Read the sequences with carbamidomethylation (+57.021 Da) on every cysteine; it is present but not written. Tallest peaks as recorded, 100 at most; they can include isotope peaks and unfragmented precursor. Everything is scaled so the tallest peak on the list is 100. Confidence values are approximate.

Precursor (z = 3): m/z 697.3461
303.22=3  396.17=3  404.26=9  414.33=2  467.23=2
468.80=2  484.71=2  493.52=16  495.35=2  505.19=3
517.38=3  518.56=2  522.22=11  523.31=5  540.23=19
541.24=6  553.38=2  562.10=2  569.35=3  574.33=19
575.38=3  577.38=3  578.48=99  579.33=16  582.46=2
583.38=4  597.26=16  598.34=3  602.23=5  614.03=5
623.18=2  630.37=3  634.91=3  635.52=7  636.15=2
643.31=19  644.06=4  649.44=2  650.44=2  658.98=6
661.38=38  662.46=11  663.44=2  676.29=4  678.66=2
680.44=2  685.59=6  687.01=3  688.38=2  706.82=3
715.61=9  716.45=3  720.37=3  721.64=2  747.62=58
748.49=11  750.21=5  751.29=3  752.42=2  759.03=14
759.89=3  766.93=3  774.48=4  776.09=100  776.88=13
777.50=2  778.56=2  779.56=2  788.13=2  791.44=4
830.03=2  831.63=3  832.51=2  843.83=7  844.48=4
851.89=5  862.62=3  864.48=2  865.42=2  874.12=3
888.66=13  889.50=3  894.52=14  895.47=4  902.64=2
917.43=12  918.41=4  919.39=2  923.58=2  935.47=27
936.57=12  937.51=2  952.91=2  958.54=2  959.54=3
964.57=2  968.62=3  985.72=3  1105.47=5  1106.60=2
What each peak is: 303.22 is y3 +GAR | 404.26 is y4 +T | 517.38 is y5 +I | 574.33 is y6 +G | 661.38 is y7 +S | 774.48 is y8 +I | 493.52 is y11²⁺ +PGG | 578.48 is y13²⁺ +P[Oxidation]G | 747.62 is y17²⁺ | 776.09 is y18²⁺ +G | 888.66 is y20²⁺ +PQ | 540.23 is b6 | 597.26 is b7 +G | 864.48 is b10 +PP[Oxidation]G | 935.47 is b11 +A | 1105.47 is b13 +P[Oxidation]G | 715.61 is b17²⁺ | 759.03 is b18²⁺ +S | 894.52 is b21²⁺ +GIT | 643.31 is y7-H2O | 676.29 is b8-H2O | 522.22 is b6-H2O or y12²⁺ | 917.43 is b11-H2O or y21²⁺ | 541.24 is b6+i | 575.38 is y6+i | 598.34 is b7+i | 662.46 is y7+i | 936.57 is b11+i | 1106.60 is b13+i
Putative peptide: GSP[Oxidation]GPQGPP[Oxidation]GAP[Oxidation]GPGGISGITGAR
Conf.: weak, 50%
Other possibilities: GSPGP[Oxidation]QGPP[Oxidation]GAP[Oxidation]GPGGISGITGAR - very weak, 20%
Positional isomers that this scan does not fully resolve.
Neutral mass: 2089.016 Da

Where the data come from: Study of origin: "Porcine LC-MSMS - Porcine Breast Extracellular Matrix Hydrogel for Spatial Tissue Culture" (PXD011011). organism=Sus scrofa domesticus. The sample: material: decellularized breast fatty tissue extracellular matrix. Peptides were produced with trypsin as the protease. The instrument in this experiment was LTQ Orbitrap Elite. Fragment m/z values are accurate only to about 0.5.